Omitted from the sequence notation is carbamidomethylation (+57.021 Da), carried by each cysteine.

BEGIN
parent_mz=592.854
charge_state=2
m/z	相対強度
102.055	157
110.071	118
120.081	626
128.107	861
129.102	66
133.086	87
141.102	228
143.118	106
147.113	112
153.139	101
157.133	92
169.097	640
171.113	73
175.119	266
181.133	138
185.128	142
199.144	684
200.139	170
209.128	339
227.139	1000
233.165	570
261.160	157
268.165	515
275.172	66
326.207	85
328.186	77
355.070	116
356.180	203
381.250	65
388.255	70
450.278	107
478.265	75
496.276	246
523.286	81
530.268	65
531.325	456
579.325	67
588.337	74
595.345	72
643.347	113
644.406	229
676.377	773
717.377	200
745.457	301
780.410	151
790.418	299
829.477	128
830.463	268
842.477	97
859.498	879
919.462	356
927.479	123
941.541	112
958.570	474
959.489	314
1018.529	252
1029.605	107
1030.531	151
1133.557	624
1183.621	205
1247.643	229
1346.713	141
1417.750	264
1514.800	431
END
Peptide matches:
1. [Acetyl]-LAVNTIGSLVR | 75%
Neutral mass: 1183.693 Da
Marked peaks: 128.107 a(1), 175.119 y(1), 199.144 a(2), 209.128 b(2)-H2O, 227.139 b(2), 326.207 b(3), 523.286 b(5)-H2O, 531.325 y(5), 644.406 y(6), 745.457 y(7), 842.477 y(8)-NH3, 859.498 y(8), 941.541 y(9)-NH3, 958.570 y(9), 1029.605 y(10)

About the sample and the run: Sampled organism(s): Nicotiana benthamiana. The sample: material: leaf nuclear fractions and isolated Cajal bodies; extract: fluorescence-activated sorted nuclei and particles, crosslink reversed; method: label-free, Orbitrap Exploris 480, top20 HCD; pooled peak list. enzyme=trypsin. Charge deconvolution was applied to those fragments whose charge was readable.